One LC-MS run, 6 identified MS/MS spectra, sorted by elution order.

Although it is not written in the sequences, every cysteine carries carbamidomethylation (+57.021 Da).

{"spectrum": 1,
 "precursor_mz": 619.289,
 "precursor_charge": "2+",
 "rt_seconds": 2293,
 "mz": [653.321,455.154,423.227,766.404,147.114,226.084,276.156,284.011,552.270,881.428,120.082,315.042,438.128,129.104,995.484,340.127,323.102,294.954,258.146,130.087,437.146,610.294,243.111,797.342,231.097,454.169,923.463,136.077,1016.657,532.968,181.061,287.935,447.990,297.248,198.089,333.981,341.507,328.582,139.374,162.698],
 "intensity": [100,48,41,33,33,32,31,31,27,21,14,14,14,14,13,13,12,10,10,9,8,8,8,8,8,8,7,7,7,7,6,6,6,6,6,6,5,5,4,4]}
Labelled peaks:
mz,ion
653.321,y5
455.154,b4-17
423.227,y3
766.404,y6
147.114,y1
226.084,b2-17
276.156,y2
552.270,y4
881.428,y7
120.082,immonium F
129.104,y1-18
995.484,y8
340.127,b3-17
258.146,y2-18
130.087,y1-17
610.294,precursor-18^2
243.111,b2
797.342,b7-18
231.097,int(TE)
454.169,b4-18
Call: QNNDITEFEK
ID confidence: secure
Chemical formula: C52H80N14O21
From protein: COP9 signalosome complex subunit 2 (COPS2, P61201)

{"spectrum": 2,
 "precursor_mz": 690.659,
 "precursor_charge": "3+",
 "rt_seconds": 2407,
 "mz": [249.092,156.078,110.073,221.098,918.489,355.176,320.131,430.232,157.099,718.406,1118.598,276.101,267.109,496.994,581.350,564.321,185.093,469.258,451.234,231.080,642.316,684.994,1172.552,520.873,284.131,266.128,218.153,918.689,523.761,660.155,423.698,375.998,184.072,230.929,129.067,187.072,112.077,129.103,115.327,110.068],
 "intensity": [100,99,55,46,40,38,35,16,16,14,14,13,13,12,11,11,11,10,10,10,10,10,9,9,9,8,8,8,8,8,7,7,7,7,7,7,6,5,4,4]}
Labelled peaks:
mz,ion
249.092,b2
156.078,y1
110.073,immonium H
221.098,a2
918.489,y8
355.176,y3
320.131,b3
718.406,y6
1118.598,y10
267.109,y2-17
581.350,y5
564.321,y5-17
185.093,b2-64
451.234,y4-17
231.080,b2-18
684.994,precursor-17^3
266.128,y2-18
187.072,int(GE)
Call: M[+15.9949]TATGSGENSTVAEHLIAQH
ID confidence: probable
Chemical formula: C84H136N26O33S
From protein: COP9 signalosome complex subunit 6 (COPS6, Q7L5N1)

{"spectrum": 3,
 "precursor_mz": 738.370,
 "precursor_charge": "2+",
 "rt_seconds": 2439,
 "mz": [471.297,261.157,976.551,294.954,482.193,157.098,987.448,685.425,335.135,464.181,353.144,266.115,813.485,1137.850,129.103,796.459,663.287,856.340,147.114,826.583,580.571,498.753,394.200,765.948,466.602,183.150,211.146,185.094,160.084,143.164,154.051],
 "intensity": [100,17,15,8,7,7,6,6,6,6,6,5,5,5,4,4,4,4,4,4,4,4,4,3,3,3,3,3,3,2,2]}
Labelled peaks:
mz,ion
471.297,y4
261.157,y2
976.551,y8
482.193,b5-18
157.098,int(PS-28)
987.448,b9-18
685.425,y6
353.144,b4-18
266.115,b3-18
813.485,y7
129.103,y1-18
796.459,y7-17
147.114,y1
183.150,int(IP-28)
211.146,int(IP)
185.094,int(PS)
Call: EGPSEYQTIPLNK
ID confidence: probable
Chemical formula: C65H102N16O23
From protein: COP9 signalosome complex subunit 5 (COPS5, Q92905)

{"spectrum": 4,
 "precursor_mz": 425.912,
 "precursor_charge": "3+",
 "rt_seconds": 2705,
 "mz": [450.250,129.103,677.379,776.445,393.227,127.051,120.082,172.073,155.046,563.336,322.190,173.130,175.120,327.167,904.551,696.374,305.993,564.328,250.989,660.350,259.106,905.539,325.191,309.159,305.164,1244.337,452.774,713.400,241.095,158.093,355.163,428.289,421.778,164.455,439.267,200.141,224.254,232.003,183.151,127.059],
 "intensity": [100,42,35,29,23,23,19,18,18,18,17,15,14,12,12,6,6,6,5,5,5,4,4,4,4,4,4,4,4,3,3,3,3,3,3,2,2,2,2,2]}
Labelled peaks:
mz,ion
450.250,y4
129.103,a1
677.379,y6
776.445,y7
393.227,y3
120.082,immonium F
563.336,y5
322.190,y2
175.120,y1
904.551,y8
696.374,b7-17
660.350,y6-17
305.164,y2-17
452.774,y8^2
713.400,b7
158.093,y1-17
Call: [+43.0058]-ISAGKVNLGAFR
ID confidence: secure
Chemical formula: C56H94N18O16
From protein: COP9 signalosome complex subunit 5 (COPS5, Q92905)

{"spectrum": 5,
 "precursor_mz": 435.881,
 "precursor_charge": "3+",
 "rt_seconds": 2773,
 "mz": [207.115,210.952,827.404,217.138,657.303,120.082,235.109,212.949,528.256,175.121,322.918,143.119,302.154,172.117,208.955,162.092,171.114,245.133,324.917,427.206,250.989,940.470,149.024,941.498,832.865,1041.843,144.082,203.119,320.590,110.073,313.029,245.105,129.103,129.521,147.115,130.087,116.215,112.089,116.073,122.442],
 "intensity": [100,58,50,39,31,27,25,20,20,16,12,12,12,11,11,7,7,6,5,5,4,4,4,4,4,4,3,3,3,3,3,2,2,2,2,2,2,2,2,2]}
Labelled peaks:
mz,ion
207.115,a2
827.404,y7
217.138,int(ML-28)
657.303,y5
120.082,immonium F
235.109,b2
528.256,y4
175.121,y1
143.119,int(LG-28)
302.154,int(MLG)
171.114,int(LG)
245.133,int(ML)
427.206,y3
110.073,immonium H
112.089,immonium R-17
Call: SFMLGLETHDR
ID confidence: secure
Chemical formula: C56H88N16O18S
From protein: COP9 signalosome complex subunit 5 (COPS5, Q92905)

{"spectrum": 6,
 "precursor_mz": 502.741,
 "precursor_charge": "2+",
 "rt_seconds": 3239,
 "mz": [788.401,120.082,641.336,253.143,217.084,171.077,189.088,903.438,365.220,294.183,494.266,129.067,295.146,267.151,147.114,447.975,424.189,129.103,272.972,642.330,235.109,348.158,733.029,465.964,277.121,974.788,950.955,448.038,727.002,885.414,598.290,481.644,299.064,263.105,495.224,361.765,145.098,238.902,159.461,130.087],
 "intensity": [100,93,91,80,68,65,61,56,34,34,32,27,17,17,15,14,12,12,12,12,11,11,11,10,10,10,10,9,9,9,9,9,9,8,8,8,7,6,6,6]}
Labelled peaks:
mz,ion
788.401,y6
120.082,immonium F
641.336,y5
217.084,b2
189.088,a2
903.438,y7
365.220,y3
294.183,y2
494.266,y4
295.146,int(FF)
267.151,int(FF-28)
147.114,y1
424.189,int(FFE)
129.103,y1-18
235.109,int(DF-28)
348.158,int(FEA)
277.121,int(FE)
885.414,y7-18
263.105,int(DF)
130.087,y1-17
Call: TDFFEAFK
ID confidence: secure
Chemical formula: C49H65N9O14
From protein: COP9 signalosome complex subunit 2 (COPS2, P61201)

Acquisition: The sample comes from Homo sapiens. Fragmented using HCD.